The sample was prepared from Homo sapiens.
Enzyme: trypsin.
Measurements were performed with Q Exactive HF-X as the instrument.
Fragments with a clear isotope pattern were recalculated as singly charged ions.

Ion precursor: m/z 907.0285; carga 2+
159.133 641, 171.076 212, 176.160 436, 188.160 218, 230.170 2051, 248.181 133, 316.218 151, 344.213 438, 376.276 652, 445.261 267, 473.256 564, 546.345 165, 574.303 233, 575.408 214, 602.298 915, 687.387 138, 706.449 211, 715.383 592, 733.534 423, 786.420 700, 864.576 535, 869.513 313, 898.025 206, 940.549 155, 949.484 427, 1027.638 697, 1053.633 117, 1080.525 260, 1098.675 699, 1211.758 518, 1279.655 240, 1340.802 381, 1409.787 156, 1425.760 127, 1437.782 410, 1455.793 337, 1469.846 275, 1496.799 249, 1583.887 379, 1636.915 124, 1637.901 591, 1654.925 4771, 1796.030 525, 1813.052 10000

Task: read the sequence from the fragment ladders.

Given a precursor m/z of 907.0285 and a charge of 2+, the neutral mass equals 1812.042 Da.

y-ion ladder, read starting at the C-terminus, from H2O plus a proton (19.018):
y1 376.276: +357.258 = K(+229.16)
y2 733.534: +357.258 = K(+229.16)
y3 864.576: +131.042 = M
y4 1027.638: +163.062 = Y
y5 1098.675: +71.037 = A
y6 1211.758: +113.083 = L/I
y7 1340.802: +129.044 = E
y8 1469.846: +129.044 = E
From the end of the y ladder to the whole peptide (MH+): 343.20 = N with the terminal +229.16

From the N-terminus, the b series, with one proton (1.007) as its origin:
b1 344.213: +343.206 = N with the terminal +229.16
b2 473.256: +129.043 = E
b3 602.298: +129.042 = E
b4 715.383: +113.085 = L/I
b5 786.420: +71.037 = A
b6 949.484: +163.064 = Y
b7 1080.525: +131.041 = M
b8 1437.782: +357.257 = K(+229.16)
(MH+ - H2O) less the final b ion: 357.26 = K(+229.16)

Record: peptide [TMT6plex]-NEELAYMK[TMT6plex]K[TMT6plex], matched; mass 1812.042 Da, calculated. Telling L from I takes more than these masses.

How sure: 0.99
Identified fragments: intact tag = 230.170 | a_1 = 316.218 | b_1 = 344.213 | y_1 = 376.276 | a_2 = 445.261 | b_2 = 473.256 | a_3 = 574.303 | b_3 = 602.298 | a_4 = 687.387 | b_4 = 715.383 | y_2 = 733.534 | b_5 = 786.420 | y_3 = 864.576 | precursor-H2O++ = 898.025 | b_6 = 949.484 | y_4 = 1027.638 | b_7 = 1080.525 | y_5 = 1098.675 | y_6 = 1211.758 | y_7 = 1340.802 | a_8 = 1409.787 | b_8 = 1437.782 | y_8 = 1469.846 | precursor = 1813.052